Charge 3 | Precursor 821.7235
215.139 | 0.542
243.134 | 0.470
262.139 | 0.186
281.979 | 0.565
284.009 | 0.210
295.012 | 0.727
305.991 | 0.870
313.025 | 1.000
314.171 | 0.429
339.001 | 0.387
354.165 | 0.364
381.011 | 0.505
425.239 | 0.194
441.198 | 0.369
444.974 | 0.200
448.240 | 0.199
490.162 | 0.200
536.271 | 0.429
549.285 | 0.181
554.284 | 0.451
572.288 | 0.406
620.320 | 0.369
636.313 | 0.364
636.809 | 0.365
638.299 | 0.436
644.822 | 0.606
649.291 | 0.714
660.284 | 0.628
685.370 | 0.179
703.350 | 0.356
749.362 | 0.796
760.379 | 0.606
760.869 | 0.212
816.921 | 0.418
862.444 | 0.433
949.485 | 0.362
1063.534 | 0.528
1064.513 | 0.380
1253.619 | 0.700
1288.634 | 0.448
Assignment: ELESLIMQDDPQNSIEATSVDK via the M+1 peak (good)
Modifications: none
Calculated mass: 2461.1530 Da
Share of listed intensity explained: 46%
Taxon: Homo sapiens
Measured neutral mass: 2462.149 Da (M+1 peak)
Order not fixed by the main ion series: E1-L2, E3-L5, M7-D10, P11-Q12, S19-V20, D21-K22
Ions assigned: 262.139 (y2+), 448.240 (y4+), 549.285 (y5+), 620.320 (y6+), 749.362 (y7+), 862.444 (y8+), 949.485 (y9+), 1063.534 (y10+), 1288.634 (y12+), 644.822 (y12++), 243.134 (b2+), 572.288 (b5+), 685.370 (b6+), 636.313 (y12-NH3++), 354.165 (b3-H2O+), 441.198 (b4-H2O+), 554.284 (b5-H2O+), 215.139 (a2+), 314.171 (internal-IEA), 490.162 (internal-MQDD), 636.809 (y12-NH3++ isotope)

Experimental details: Source organism: Homo sapiens. Proteins were digested with trypsin. The data were collected using HCD fragmentation.